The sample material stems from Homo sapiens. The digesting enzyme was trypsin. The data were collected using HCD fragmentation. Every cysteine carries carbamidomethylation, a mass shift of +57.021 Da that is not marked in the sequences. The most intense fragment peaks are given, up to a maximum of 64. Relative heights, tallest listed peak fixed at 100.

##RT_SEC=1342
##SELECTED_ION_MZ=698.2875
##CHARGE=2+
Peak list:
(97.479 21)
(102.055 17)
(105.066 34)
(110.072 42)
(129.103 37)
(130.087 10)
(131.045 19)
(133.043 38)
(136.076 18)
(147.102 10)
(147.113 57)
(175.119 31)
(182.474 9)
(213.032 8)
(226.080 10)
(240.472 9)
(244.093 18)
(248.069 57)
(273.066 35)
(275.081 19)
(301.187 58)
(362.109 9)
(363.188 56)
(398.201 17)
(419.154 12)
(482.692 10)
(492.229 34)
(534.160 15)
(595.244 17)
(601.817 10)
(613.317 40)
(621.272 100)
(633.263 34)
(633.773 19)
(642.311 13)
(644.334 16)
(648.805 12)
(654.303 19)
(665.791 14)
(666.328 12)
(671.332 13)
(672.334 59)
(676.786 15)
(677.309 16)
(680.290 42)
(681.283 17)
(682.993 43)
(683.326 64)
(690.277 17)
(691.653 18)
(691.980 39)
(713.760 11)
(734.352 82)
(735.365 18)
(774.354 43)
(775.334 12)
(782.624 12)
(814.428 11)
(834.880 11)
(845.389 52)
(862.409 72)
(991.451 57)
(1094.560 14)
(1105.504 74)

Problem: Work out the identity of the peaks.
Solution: y1 +K at 147.113 | y3 +SE at 363.188 | y4 +E at 492.229 | y5 +E at 621.272 | y6 +I at 734.352 | y7 +Q at 862.409 | y8 +E at 991.451 | y9 +N at 1105.504 | y10(2+) +C at 633.263 | b1 +[Carbamyl]-S at 131.045 | b4 +CNE at 534.160 | y1-18 at 129.103 | y1-17 at 130.087 | y7-17 at 845.389 | b2-18 at 273.066 | immonium E at 102.055 | immonium C(cam) at 133.043

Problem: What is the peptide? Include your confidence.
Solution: [Carbamyl]-SCNEQIEESEK - 99%

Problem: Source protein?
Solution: Protein SCAF11 (SCAF11, Q99590), residues 449 to 459.

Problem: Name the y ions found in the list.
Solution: y1, y3, y4, y5, y6, y7, y8, y9 and y10.

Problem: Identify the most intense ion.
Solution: m/z 621.272, ion y5, the last 5 residues (EESEK), charge 1+.